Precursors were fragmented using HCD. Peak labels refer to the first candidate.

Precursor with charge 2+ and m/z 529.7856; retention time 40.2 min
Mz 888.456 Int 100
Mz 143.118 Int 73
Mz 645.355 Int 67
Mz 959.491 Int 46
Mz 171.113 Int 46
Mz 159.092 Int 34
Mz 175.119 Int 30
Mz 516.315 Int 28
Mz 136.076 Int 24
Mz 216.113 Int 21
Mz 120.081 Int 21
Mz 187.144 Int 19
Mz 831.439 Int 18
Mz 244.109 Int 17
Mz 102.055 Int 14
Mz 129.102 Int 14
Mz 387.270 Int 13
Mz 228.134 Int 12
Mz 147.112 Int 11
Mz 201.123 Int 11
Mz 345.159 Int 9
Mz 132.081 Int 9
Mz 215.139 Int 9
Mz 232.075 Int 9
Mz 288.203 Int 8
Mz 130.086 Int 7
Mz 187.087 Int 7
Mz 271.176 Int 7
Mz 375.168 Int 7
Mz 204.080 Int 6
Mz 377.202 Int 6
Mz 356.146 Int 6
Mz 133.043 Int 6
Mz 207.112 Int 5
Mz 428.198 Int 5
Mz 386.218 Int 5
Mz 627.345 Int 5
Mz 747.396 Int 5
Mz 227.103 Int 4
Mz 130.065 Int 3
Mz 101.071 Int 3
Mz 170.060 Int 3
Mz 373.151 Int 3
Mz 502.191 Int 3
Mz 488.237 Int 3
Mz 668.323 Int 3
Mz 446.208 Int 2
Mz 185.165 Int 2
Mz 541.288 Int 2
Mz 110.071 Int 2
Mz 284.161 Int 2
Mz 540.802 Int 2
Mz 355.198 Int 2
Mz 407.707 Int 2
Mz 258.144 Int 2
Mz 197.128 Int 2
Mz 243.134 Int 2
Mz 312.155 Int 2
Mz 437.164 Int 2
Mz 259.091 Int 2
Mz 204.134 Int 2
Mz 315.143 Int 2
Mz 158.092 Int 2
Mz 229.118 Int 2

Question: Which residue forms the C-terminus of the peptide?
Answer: The residue is arginine (R).

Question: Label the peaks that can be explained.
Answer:
175.119	y1 +R
288.203	y2 +L
387.270	y3 +V
516.315	y4 +E
645.355	y5 +E
831.439	y6 +W
888.456	y7 +G
959.491	y8 +A
171.113	b2 +VA
228.134	b3 +G
158.092	y1-NH3
271.176	y2-NH3
627.345	y5-H2O
407.707	y6-NH3^2
143.118	a2
201.123	int(EV-CO)
216.113	int(GW-CO)
229.118	int(EV)
244.109	int(GW)
259.091	int(EE)
315.143	int(AGW)
373.151	int(GWE)
502.191	int(GWEE)
102.055	immonium E
159.092	immonium W

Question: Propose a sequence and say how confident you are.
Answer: VAGWEEVLR
Posterior probability: 0.99
Other candidates: -

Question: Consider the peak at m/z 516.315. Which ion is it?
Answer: The ion observed at m/z 516.315 is y4. It represents the last 4 residues (EVLR), charge 1+.

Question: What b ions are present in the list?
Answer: b2 and b3.

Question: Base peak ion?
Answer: The ion y7 gives the peak at m/z 888.456; it corresponds to the last 7 residues (GWEEVLR), charge 1+.